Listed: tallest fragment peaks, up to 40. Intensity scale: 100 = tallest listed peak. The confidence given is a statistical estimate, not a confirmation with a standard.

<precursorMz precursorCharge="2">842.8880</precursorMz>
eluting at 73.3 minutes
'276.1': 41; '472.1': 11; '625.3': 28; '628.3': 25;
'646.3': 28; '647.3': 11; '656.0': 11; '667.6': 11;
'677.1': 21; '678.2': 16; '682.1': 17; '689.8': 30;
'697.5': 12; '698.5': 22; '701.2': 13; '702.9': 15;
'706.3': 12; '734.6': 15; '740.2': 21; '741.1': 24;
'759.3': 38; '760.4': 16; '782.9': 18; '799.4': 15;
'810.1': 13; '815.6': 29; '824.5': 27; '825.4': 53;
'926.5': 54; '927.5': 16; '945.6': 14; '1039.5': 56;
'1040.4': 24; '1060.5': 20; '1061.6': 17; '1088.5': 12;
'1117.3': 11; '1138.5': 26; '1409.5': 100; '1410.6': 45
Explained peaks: 276.1 [y2], 625.3 [y5], 628.3 [b6-H2O], 646.3 [b6], 647.3 [b6 isotope], 698.5 [y12 2+], 740.2 [y6], 759.3 [b7], 760.4 [b7 isotope], 799.4 [b8-NH3 or y14 2+], 926.5 [y8], 927.5 [y8 isotope], 945.6 [b9], 1039.5 [y9], 1040.4 [y9 isotope], 1060.5 [b10], 1061.6 [b10 isotope], 1138.5 [y10], 1409.5 [b13], 1410.6 [b13 isotope]
Peptide: SSDEKVLGEDFSDTR
Chance of being right: 0.99
Calculated monoisotopic mass: 1683.7588 Da
Mass error: +1.6 ppm
Matched intensity: 62%
Bond coverage: 7 of 14
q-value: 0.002
Measured neutral mass: 1683.761 Da
Termini: one end was not made by the enzyme
Residues whose order the peaks leave open: S1-D3, E4-K5, G8-E9, F11-D13, T14-R15

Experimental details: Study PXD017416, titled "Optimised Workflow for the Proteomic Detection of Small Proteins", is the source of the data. Sample conditions: organism: Bacillus subtilis; strain: 168 trp+; material: cells; extract: Arg-C digest; method: LTQ Orbitrap Elite, CID. The peptide ions were fragmented by CID. Fragment tolerance: 0.5 m/z.